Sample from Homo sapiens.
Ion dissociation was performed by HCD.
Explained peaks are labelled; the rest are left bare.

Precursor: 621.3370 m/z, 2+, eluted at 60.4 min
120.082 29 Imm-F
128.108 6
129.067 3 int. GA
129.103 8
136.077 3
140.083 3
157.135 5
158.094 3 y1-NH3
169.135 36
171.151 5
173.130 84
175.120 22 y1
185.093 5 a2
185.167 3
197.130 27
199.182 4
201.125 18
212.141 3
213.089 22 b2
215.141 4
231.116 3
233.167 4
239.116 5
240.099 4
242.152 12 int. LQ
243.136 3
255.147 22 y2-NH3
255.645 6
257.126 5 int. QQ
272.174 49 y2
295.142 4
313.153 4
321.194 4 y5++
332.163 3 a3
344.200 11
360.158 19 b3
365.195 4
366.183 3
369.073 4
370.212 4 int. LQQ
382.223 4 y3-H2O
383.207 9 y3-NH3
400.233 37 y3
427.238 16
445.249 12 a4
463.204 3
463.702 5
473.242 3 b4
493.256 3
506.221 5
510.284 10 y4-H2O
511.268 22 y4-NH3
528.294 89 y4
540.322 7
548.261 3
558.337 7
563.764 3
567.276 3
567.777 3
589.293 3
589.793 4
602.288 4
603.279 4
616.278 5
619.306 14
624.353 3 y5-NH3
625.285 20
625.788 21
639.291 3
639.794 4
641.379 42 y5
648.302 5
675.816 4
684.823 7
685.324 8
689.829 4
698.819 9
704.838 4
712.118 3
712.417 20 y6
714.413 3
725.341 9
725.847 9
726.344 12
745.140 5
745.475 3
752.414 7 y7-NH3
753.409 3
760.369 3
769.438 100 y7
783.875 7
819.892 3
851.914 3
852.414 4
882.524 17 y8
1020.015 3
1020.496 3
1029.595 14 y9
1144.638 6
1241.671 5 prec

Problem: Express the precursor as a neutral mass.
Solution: The calculation (m/z − 1.00728) × 2 returns 1240.659 Da.

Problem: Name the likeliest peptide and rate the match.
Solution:
  PDFLGALQQPR (very high, 99%)

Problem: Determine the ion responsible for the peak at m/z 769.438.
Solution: For m/z 769.438, the assignment is y7: the last 7 residues (GALQQPR), charge 1+.